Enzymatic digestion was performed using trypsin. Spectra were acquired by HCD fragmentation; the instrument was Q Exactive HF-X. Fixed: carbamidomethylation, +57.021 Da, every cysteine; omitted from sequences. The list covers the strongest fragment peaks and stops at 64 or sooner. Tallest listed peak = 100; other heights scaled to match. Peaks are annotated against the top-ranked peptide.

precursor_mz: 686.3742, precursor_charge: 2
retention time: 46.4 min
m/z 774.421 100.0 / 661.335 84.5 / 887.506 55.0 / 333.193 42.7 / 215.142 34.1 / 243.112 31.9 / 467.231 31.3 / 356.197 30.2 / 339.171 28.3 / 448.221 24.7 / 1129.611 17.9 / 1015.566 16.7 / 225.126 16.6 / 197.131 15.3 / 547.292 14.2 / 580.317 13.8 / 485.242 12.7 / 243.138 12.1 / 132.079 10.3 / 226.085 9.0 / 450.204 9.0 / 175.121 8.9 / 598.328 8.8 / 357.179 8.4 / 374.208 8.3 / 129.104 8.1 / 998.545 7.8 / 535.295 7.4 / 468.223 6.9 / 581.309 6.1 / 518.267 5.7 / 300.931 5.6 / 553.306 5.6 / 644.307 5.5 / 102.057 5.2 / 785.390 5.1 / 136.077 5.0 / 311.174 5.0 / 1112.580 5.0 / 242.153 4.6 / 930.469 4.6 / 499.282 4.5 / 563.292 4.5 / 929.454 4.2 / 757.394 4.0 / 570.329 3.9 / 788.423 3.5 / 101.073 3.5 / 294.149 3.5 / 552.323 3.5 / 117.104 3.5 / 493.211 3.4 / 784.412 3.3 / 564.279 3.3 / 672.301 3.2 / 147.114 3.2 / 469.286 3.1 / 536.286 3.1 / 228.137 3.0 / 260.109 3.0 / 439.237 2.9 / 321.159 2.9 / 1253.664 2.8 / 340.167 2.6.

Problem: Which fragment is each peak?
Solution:
101.073	Q immonium
102.057	a1
175.121	y1
215.142	a2
225.126	b2-H2O
228.137	int(LN)
242.153	int(QL)
243.112	int(NQ)
243.138	b2
333.193	y3
339.171	b3-H2O
356.197	int(LNQ)
357.179	b3
448.221	y4
467.231	b4-H2O
469.286	int(LNQL)
485.242	b4
499.282	y9-H2O++
547.292	y5
570.329	a5
580.317	b5-H2O
598.328	b5
644.307	y6-NH3
661.335	y6
757.394	y7-NH3
774.421	y7
887.506	y8
998.545	y9-NH3
1015.566	y9
1112.580	y10-NH3
1129.611	y10

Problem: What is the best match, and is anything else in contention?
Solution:
#1 ELNQLINVDGTR (0.99)

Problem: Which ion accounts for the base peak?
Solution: m/z 774.421 represents y7, namely the last 7 residues (INVDGTR), charge 1+.

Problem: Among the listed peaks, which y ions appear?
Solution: y1, y3, y4, y5, y6, y7, y8, y9 and y10.